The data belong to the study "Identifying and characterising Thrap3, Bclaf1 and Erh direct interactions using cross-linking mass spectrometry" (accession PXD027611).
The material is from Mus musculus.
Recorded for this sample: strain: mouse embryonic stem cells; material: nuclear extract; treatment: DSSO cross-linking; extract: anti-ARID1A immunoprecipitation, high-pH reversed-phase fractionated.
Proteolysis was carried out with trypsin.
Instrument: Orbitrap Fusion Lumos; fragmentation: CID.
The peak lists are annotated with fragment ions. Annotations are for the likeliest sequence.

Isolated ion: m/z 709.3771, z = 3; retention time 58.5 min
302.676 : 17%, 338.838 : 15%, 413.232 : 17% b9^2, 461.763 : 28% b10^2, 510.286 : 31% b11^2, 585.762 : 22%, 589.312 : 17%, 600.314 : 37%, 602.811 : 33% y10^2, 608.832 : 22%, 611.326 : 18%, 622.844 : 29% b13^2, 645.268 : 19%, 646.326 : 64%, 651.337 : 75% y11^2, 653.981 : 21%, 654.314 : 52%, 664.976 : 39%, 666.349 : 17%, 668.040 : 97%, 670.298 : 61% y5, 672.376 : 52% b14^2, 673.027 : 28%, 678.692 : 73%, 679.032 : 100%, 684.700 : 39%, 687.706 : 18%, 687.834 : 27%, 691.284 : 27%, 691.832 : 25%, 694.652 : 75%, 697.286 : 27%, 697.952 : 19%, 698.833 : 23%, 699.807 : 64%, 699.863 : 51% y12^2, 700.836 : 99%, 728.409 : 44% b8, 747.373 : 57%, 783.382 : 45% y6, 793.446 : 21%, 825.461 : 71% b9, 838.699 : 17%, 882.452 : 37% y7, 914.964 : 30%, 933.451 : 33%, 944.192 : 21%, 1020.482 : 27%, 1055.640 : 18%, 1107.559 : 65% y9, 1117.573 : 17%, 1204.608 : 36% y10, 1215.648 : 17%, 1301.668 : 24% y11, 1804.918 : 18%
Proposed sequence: KPPGPPPGPPPPQVLQM(ox)YGR
How sure: 90%
Modified residues: oxidation on M17
Formula: C98H152N26O25S
Calculated monoisotopic mass: 2125.1143 Da
Error: -2.3 ppm
Matched intensity: 34%
Cleavages seen: 7 of 19